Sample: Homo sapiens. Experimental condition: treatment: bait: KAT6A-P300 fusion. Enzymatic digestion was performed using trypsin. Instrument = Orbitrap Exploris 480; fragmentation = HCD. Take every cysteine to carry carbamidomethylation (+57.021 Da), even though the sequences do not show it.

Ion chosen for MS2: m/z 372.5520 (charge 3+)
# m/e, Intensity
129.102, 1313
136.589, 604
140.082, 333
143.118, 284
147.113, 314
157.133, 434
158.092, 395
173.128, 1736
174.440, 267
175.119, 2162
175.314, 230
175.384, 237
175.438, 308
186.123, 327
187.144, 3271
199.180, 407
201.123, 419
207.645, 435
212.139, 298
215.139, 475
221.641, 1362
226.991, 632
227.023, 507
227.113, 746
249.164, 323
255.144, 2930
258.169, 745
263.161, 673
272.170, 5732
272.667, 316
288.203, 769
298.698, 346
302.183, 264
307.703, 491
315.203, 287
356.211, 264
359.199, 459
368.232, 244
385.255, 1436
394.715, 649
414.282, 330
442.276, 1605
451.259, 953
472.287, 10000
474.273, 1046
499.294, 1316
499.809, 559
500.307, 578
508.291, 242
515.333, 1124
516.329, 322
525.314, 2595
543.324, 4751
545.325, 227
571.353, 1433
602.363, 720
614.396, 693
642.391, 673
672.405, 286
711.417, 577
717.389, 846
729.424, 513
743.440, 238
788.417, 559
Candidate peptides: {"TLLADKGEIR": "secure, 99%"}
Modifications: none
Chemical formula: C48H86N14O16
Precursor mass error: -0.4 ppm
Intensity explained: 22%
Neutral mass: 1114.634 Da
Assignments: 158.092 -> y1-17; 175.119 -> y1; 187.144 -> a2; 215.139 -> b2; 288.203 -> y2; 359.199 -> y6^2+; 394.715 -> y7^2+; 451.259 -> y8^2+; 474.273 -> y4; 499.294 -> y9-17^2+; 602.363 -> y5; 642.391 -> b6; 717.389 -> y6; 788.417 -> y7